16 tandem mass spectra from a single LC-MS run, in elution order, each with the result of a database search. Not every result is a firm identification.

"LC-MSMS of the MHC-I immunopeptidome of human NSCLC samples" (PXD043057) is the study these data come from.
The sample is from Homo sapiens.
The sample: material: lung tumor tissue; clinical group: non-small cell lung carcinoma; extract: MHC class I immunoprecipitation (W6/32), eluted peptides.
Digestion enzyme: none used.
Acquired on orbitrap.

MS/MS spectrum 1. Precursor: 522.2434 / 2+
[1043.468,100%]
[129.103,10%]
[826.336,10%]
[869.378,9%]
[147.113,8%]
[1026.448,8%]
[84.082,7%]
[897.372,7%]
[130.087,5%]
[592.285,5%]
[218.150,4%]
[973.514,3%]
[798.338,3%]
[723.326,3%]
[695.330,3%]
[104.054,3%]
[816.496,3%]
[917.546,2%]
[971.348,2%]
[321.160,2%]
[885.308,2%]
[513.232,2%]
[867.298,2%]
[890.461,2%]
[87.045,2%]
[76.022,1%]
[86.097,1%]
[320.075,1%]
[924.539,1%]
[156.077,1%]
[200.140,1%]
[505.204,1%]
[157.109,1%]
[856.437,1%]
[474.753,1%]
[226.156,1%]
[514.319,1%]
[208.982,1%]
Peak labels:
m/z 147.113: y(1)
m/z 218.150: y(2)
m/z 321.160: y(3)
m/z 592.285: b(6)
m/z 723.326: b(7)
m/z 826.336: b(8)
m/z 897.372: b(9)
m/z 129.103: y(1)-H2O
m/z 130.087: y(1)-NH3
m/z 200.140: y(2)-H2O
m/z 695.330: a(7)
m/z 798.338: a(8)
m/z 869.378: a(9)
m/z 513.232: precursor-H2O++
m/z 84.082: Imm-K-NH3
m/z 104.054: Imm-M
Proposed sequence: RAYGGSMCAK, probability 90%
Calculated mass: 1042.4688 Da
Bond coverage: 4 of 9

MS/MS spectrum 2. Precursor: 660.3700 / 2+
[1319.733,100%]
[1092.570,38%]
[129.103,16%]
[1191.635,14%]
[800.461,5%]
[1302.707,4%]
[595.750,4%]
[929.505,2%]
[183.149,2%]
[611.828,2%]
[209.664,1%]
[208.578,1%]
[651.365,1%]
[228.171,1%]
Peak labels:
m/z 800.461: y(7)
m/z 929.505: y(8)
m/z 1092.570: y(9)
m/z 1191.635: y(10)
m/z 228.171: b(2)
m/z 129.103: y(1)-H2O
m/z 651.365: precursor-H2O++
m/z 1319.733: precursor
Proposed sequence: KVYEGERPLTK, probability 90%
Calculated mass: 1318.7245 Da
Bond coverage: 4 of 10

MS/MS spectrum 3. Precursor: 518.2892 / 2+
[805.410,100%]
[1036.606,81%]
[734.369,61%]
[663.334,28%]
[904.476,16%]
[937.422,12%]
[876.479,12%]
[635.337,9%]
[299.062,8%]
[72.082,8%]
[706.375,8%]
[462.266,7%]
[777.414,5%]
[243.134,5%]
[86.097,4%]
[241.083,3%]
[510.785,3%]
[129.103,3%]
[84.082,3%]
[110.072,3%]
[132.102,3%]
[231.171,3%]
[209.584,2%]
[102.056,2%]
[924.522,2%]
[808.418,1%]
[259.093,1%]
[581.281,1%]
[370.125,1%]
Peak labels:
m/z 132.102: y(1)
m/z 231.171: y(2)
m/z 663.334: b(6)
m/z 734.369: b(7)
m/z 805.410: b(8)
m/z 904.476: b(9)
m/z 635.337: a(6)
m/z 706.375: a(7)
m/z 777.414: a(8)
m/z 876.479: a(9)
m/z 72.082: Imm-V
m/z 86.097: Imm-L/I
m/z 110.072: Imm-H
Proposed sequence: RPGQSHAAVL, probability 90%
Calculated mass: 1034.5621 Da
Bond coverage: 4 of 9

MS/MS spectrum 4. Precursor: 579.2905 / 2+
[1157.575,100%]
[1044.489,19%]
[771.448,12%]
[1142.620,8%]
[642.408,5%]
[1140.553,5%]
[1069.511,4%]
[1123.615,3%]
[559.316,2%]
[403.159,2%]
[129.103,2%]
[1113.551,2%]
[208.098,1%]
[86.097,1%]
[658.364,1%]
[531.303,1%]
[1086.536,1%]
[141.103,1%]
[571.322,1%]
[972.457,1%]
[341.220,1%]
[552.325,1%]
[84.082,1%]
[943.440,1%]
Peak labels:
m/z 642.408: y(5)
m/z 771.448: y(6)
m/z 1086.536: y(9)
m/z 972.457: y(8)-NH3
m/z 1069.511: y(9)-NH3
m/z 141.103: a(2)
m/z 1157.575: precursor
m/z 86.097: Imm-L/I
Proposed sequence: APCDEPRRTL, probability 90%
Calculated mass: 1156.5659 Da
Bond coverage: 3 of 9

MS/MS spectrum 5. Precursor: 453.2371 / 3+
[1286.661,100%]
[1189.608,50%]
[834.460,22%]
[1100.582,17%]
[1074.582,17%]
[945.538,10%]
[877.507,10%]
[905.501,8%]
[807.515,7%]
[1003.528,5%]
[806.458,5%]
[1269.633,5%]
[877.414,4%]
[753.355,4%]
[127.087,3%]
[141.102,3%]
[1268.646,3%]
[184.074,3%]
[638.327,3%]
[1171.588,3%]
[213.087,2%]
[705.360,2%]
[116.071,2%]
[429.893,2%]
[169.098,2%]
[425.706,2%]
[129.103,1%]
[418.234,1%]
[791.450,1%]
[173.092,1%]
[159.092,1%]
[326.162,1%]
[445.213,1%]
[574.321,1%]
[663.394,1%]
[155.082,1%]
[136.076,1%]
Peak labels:
m/z 945.538: y(7)
m/z 1074.582: y(8)
m/z 1189.608: y(9)
m/z 1286.661: y(10)
m/z 169.098: b(2)
m/z 1171.588: y(9)-H2O
m/z 1268.646: y(10)-H2O
m/z 1269.633: y(10)-NH3
m/z 141.102: a(2)
m/z 213.087: int PD
m/z 159.092: Imm-W
Proposed sequence: APDEKRSNVRW, probability 99%
Calculated mass: 1356.6898 Da
Bond coverage: 4 of 10

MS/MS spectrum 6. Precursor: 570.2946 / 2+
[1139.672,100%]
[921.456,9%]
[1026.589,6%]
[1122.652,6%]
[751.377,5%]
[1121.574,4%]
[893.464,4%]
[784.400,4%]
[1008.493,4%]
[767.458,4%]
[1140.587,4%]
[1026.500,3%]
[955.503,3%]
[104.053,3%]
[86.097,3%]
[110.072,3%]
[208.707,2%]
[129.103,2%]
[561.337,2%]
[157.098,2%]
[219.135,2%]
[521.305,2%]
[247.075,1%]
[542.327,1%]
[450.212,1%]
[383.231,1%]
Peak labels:
m/z 219.135: y(2)
m/z 955.503: y(8)
m/z 784.400: b(7)
m/z 921.456: b(8)
m/z 1008.493: b(9)
m/z 157.098: a(2)
m/z 893.464: a(8)
m/z 86.097: Imm-L/I
m/z 110.072: Imm-H
Proposed sequence: SPDTNRIHSL, probability 90%
Calculated mass: 1138.5731 Da
Bond coverage: 4 of 9

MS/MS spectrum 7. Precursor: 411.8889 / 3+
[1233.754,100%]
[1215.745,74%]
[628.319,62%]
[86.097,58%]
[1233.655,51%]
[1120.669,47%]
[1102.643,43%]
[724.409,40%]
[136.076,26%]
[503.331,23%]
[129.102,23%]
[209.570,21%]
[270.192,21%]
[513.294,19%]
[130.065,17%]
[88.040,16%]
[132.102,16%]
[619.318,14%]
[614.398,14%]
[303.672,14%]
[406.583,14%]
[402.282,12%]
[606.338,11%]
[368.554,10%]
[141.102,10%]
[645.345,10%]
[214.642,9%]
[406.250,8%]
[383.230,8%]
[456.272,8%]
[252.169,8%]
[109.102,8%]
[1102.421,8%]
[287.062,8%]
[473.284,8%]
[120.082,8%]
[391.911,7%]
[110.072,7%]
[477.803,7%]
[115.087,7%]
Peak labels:
m/z 402.282: y(3)
m/z 503.331: y(4)
m/z 252.169: y(4)++
m/z 606.338: y(5)
m/z 303.672: y(5)++
m/z 270.192: b(2)
m/z 456.272: b(3)
m/z 513.294: b(4)
m/z 628.319: b(5)
m/z 129.102: y(1)-H2O
m/z 1233.655: precursor
m/z 86.097: Imm-L/I
m/z 88.040: Imm-D
Proposed sequence: RIWGDCTVRK, probability 99%
Calculated mass: 1232.6448 Da
Bond coverage: 6 of 9

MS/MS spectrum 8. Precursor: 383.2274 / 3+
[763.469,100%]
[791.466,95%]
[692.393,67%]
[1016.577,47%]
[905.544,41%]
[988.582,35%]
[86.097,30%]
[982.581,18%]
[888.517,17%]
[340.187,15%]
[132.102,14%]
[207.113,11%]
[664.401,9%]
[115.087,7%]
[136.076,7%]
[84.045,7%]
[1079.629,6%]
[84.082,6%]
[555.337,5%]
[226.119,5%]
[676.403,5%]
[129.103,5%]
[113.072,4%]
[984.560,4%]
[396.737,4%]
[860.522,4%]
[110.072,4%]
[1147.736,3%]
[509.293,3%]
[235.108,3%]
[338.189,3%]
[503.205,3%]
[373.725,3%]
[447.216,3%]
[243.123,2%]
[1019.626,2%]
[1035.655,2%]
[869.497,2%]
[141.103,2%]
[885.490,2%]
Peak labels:
m/z 132.102: y(1)
m/z 555.337: b(4)
m/z 692.393: b(5)
m/z 791.466: b(6)
m/z 888.517: b(7)
m/z 1016.577: b(8)
m/z 340.187: y(3)-NH3
m/z 338.189: b(5)-NH3++
m/z 664.401: a(5)
m/z 763.469: a(6)
m/z 860.522: a(7)
m/z 988.582: a(8)
m/z 226.119: int PQ
m/z 84.045: Imm-E-H2O
m/z 86.097: Imm-L/I
m/z 110.072: Imm-H
Proposed sequence: RIREHVPQL, probability 95%
Calculated mass: 1146.6622 Da
Bond coverage: 5 of 8

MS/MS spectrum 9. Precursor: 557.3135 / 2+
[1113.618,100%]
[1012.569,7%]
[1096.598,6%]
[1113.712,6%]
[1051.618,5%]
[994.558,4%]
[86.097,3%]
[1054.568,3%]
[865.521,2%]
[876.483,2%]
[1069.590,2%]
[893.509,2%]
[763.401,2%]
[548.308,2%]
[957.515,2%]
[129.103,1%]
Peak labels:
m/z 957.515: y(8)
m/z 893.509: b(7)
m/z 994.558: b(8)
m/z 763.401: b(6)-NH3
m/z 876.483: b(7)-NH3
m/z 865.521: a(7)
m/z 548.308: precursor-H2O++
m/z 1113.618: precursor
m/z 86.097: Imm-L/I
Proposed sequence: RPRPSWITT, probability 90%
Calculated mass: 1112.6091 Da
Bond coverage: 3 of 8

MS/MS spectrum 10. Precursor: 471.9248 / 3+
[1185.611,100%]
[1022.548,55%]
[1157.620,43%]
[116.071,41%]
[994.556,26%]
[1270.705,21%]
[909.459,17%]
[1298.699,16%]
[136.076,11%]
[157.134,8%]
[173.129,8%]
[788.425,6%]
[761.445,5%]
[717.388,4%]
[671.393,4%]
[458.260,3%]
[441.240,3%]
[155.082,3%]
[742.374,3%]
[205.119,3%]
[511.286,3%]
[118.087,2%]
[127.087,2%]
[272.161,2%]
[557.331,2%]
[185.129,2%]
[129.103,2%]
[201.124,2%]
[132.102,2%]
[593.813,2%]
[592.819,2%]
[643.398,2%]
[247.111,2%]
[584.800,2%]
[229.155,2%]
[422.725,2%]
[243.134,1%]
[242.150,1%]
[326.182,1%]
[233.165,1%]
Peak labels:
m/z 116.071: y(1)
m/z 229.155: y(2)
m/z 909.459: b(8)
m/z 1022.548: b(9)
m/z 1185.611: b(10)
m/z 1298.699: b(11)
m/z 584.800: b(10)-NH3++
m/z 994.556: a(9)
m/z 1157.620: a(10)
m/z 1270.705: a(11)
m/z 157.134: int AI-CO
m/z 185.129: int AI
m/z 242.150: int GAI
m/z 136.076: Imm-Y
Proposed sequence: RPREQNGAIYLP, probability 90%
Calculated mass: 1412.7524 Da
Bond coverage: 4 of 11

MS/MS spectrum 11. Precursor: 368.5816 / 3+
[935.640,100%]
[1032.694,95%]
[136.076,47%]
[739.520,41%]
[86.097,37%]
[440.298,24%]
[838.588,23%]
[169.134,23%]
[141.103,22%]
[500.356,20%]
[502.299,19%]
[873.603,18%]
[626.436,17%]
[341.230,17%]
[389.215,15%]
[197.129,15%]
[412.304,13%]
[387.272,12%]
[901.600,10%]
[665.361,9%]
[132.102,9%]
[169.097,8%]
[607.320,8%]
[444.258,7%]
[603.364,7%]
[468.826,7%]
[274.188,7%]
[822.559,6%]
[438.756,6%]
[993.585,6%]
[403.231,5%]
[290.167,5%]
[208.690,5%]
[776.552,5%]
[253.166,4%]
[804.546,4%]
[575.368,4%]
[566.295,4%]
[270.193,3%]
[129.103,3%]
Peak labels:
m/z 132.102: y(1)
m/z 626.436: y(5)
m/z 739.520: y(6)
m/z 838.588: y(7)
m/z 935.640: y(8)
m/z 1032.694: y(9)
m/z 169.097: b(2)
m/z 141.103: a(2)
m/z 169.134: int PV-CO
m/z 197.129: int PV
m/z 86.097: Imm-L/I
Proposed sequence: APPVLKRPIL, probability 99%
Calculated mass: 1102.7226 Da
Bond coverage: 6 of 9
Looks chimeric with: RLAVYIDRV/3 at m/z 368.89, with b(2) 270.193, y(2) 274.188, b(3) 341.230, y(3) 389.215, b(4) 440.298, y(4) 502.299, b(5) 603.364, y(5) 665.361

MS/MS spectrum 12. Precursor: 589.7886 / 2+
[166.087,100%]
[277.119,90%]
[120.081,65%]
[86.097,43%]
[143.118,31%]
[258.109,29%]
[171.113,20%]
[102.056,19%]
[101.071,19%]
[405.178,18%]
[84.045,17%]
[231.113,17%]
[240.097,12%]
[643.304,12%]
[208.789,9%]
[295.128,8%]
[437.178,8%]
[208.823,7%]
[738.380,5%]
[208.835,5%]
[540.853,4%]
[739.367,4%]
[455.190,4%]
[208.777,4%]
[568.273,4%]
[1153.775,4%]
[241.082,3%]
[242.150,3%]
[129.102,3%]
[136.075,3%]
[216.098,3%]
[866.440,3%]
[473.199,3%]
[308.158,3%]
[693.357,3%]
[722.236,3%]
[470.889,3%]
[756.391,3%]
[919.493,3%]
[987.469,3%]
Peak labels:
m/z 166.087: y(1)
m/z 295.128: y(2)
m/z 171.113: b(2)
m/z 643.304: b(6)
m/z 756.391: b(7)
m/z 277.119: y(2)-H2O
m/z 405.178: y(3)-H2O
m/z 738.380: b(7)-H2O
m/z 739.367: b(7)-NH3
m/z 866.440: b(8)-H2O
m/z 143.118: a(2)
m/z 216.098: int NT
m/z 240.097: int EQ-H2O
m/z 242.150: int LQ
m/z 258.109: int EQ
m/z 473.199: int EQNT
m/z 84.045: Imm-E-H2O
m/z 86.097: Imm-L/I
m/z 101.071: Imm-Q
m/z 102.056: Imm-E
m/z 120.081: Imm-F
Proposed sequence: AVEQNTLQEF, probability 99%
Calculated mass: 1177.5615 Da
Bond coverage: 5 of 9

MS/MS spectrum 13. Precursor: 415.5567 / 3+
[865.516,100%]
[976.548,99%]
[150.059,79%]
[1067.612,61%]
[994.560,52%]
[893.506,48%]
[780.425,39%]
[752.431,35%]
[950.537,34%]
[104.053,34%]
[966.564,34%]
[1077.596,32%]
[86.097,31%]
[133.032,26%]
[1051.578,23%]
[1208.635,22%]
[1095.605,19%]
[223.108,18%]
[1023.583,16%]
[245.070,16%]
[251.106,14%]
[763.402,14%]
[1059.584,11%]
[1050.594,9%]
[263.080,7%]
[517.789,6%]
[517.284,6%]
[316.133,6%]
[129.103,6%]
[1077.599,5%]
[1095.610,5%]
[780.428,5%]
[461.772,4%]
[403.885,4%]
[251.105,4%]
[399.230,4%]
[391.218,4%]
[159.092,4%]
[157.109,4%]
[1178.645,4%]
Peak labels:
m/z 150.059: y(1)
m/z 251.106: y(2)
m/z 780.425: b(6)
m/z 893.506: b(7)
m/z 994.560: b(8)
m/z 1095.605: b(9)
m/z 763.402: b(6)-NH3
m/z 976.548: b(8)-H2O
m/z 1077.596: b(9)-H2O
m/z 752.431: a(6)
m/z 865.516: a(7)
m/z 966.564: a(8)
m/z 1067.612: a(9)
m/z 86.097: Imm-L/I
m/z 104.053: Imm-M
m/z 159.092: Imm-W
Proposed sequence: RPRPSWITTM, probability 90%
Calculated mass: 1243.6496 Da
Bond coverage: 4 of 9

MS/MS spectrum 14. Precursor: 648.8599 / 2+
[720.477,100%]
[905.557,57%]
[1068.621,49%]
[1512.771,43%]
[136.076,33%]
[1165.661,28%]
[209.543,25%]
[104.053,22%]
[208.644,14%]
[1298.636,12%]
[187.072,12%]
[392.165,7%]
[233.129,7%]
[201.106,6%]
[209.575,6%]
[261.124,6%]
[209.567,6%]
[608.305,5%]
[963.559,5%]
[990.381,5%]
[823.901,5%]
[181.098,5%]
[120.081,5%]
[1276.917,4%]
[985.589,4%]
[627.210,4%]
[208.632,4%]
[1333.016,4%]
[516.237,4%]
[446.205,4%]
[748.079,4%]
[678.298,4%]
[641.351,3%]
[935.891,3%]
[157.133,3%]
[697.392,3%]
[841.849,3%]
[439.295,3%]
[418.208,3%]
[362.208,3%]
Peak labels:
m/z 905.557: y(8)
m/z 1068.621: y(9)
m/z 1165.661: y(10)
m/z 392.165: b(3)
m/z 201.106: a(2)
m/z 104.053: Imm-M
m/z 120.081: Imm-F
m/z 136.076: Imm-Y
Proposed sequence: MPYIVICFLVV, probability 70%

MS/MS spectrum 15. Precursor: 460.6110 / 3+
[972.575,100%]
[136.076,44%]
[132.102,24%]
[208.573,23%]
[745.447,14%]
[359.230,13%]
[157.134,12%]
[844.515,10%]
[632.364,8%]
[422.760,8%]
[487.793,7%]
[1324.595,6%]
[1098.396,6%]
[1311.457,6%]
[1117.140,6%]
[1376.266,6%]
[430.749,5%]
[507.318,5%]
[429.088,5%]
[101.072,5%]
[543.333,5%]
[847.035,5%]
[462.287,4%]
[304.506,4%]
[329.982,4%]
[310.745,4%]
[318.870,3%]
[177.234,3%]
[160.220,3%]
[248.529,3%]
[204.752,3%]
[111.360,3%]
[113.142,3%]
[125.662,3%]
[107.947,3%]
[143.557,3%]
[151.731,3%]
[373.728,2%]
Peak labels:
m/z 132.102: y(1)
m/z 632.364: b(5)
m/z 745.447: b(6)
m/z 844.515: b(7)
m/z 422.760: b(7)++
m/z 972.575: b(8)
m/z 543.333: b(9)++
m/z 101.072: Imm-Q
m/z 136.076: Imm-Y
Proposed sequence: LPRQHLVQLYL, probability 99%
Calculated mass: 1378.8085 Da
Bond coverage: 6 of 10

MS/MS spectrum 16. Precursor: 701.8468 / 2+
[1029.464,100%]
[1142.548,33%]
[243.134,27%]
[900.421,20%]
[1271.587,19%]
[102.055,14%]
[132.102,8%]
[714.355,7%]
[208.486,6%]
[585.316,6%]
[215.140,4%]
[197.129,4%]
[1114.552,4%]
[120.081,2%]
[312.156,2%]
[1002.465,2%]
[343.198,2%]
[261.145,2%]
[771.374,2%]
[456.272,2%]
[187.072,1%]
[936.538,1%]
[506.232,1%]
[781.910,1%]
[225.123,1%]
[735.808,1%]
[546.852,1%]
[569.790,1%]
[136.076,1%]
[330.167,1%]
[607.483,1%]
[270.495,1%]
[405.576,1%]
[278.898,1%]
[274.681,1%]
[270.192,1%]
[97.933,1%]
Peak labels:
m/z 132.102: y(1)
m/z 261.145: y(2)
m/z 270.192: b(2)
m/z 456.272: b(3)
m/z 585.316: b(4)
m/z 714.355: b(5)
m/z 771.374: b(6)
m/z 900.421: b(7)
m/z 1029.464: b(8)
m/z 1142.548: b(9)
m/z 1271.587: b(10)
m/z 243.134: y(2)-H2O
m/z 506.232: b(8)-H2O++
m/z 1114.552: a(9)
m/z 187.072: int EG
m/z 102.055: Imm-E
Proposed sequence: RLWEEGEELEL, probability 99%
Calculated mass: 1401.6776 Da
Bond coverage: 9 of 10